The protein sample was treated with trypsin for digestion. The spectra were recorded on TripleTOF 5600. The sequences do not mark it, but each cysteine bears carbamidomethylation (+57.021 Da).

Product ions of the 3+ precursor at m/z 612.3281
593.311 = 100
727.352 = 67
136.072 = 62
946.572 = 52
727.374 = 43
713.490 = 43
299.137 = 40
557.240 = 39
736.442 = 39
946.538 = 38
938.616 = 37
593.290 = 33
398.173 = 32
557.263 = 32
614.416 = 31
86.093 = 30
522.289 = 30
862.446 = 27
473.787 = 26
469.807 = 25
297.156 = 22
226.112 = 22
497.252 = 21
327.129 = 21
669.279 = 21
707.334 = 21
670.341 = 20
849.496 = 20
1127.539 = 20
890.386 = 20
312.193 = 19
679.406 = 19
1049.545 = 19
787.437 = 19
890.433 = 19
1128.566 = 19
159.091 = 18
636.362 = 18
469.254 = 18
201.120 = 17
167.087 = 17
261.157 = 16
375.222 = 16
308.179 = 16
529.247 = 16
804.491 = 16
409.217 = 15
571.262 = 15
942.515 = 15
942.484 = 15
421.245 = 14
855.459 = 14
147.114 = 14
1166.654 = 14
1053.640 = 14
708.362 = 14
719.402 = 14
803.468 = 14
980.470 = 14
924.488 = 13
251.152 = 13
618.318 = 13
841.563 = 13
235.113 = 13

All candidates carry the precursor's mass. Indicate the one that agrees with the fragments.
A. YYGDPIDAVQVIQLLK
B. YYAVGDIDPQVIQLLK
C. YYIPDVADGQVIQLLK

Option B, YYAVGDIDPQVIQLLK. Ion types: b and y; matched: 5 for A, 10 for B and 5 for C.

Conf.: 90%
Peak assignments: [(147.114, "y1"), (299.137, "a2"), (327.129, "b2"), (398.173, "b3"), (469.807, "y8++"), (614.416, "y5"), (669.279, "b6"), (713.490, "y6"), (841.563, "y7"), (938.616, "y8"), (1053.640, "y9")]